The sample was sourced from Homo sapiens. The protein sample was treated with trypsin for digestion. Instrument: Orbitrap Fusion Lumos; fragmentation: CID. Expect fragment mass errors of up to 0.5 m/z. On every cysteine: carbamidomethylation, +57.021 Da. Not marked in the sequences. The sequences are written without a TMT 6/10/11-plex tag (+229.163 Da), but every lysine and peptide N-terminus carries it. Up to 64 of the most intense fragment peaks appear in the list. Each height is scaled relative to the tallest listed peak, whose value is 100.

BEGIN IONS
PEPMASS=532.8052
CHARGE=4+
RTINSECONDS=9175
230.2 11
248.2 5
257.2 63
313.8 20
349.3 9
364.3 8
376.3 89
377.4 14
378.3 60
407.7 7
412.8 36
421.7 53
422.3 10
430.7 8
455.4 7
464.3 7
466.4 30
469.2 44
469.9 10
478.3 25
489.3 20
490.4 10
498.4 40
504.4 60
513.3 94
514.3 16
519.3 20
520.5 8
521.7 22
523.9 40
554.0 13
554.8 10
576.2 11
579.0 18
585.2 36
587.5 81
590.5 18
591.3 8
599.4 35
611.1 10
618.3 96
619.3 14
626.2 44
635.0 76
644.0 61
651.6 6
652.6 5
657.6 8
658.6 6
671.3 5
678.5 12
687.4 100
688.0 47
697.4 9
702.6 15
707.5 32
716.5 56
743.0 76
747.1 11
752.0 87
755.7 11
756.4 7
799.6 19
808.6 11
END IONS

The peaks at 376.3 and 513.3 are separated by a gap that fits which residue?
It works out to 137.0, which fits histidine (H) (residue mass 137.1).

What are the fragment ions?
687.4 (y10++); 618.3 (b4+); 513.3 (y2+); 376.3 (y1+); 752.0 (b12++); 587.5 (y8++); 635.0 (b10++); 644.0 (y9++); 504.4 (y11+++); 378.3 (b5++); 716.5 (b11++); 421.7 (b6++); 626.2 (y3+ or b10-H2O++); 585.2 (b14+++); 599.4 (b9++); 478.3 (b7++); 519.3 (b3+); 313.8 (y3++); 799.6 (b13-H2O++); 514.3 (y2+ M+1); 619.3 (b4+ M+1); 377.4 (y1+ M+1); 808.6 (b13++); 697.4 (y4+); 349.3 (y4++); 430.7 (y5++); 756.4 (y11++)

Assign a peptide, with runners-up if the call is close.
ASMVHSLIEAYALHK 99%